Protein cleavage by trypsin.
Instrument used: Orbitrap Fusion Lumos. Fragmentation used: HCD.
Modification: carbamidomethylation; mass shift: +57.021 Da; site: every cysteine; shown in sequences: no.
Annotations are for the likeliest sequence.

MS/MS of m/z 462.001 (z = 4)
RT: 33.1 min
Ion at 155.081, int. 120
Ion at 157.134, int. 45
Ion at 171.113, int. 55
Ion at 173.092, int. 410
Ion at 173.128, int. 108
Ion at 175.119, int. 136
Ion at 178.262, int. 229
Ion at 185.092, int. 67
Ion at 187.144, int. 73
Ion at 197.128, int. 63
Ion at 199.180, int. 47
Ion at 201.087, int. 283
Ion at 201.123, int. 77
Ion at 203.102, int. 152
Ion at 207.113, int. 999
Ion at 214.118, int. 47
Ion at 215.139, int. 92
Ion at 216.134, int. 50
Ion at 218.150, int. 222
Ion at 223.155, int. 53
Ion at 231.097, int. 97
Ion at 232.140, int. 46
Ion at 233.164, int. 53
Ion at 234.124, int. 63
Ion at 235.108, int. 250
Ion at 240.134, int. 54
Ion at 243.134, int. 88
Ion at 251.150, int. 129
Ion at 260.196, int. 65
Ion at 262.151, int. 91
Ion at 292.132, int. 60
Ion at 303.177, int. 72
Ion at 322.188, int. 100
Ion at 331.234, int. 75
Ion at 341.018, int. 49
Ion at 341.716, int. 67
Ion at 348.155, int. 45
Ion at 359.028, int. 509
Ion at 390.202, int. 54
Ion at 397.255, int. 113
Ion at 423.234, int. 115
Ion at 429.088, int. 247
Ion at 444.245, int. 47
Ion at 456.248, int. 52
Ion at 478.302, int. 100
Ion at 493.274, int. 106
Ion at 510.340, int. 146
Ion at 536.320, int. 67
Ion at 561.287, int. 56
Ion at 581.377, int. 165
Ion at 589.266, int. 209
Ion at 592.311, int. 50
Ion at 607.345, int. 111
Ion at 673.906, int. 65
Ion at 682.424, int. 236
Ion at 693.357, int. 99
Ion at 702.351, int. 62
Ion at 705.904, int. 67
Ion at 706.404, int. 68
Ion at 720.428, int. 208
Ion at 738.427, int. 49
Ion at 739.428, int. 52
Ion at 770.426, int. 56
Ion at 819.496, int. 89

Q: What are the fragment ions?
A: 218.150: y2 +AK | 331.234: y3 +L | 478.302: y4 +F | 607.345: y5 +E | 720.428: y6 +L | 819.496: y7 +V | 705.904: y12++ | 770.426: y13++ +E | 444.245: y15++++ +YA | 235.108: b2 +AY | 201.123: y2-NH3 | 673.906: y12-CH4SO++ | 738.427: y13-CH4SO++ | 207.113: a2 | 390.202: internal LEF | 706.404: y12++ 13C

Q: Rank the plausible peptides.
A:
1) AYAETSKM[+15.9949]KVLEFLAK (confidence 99%)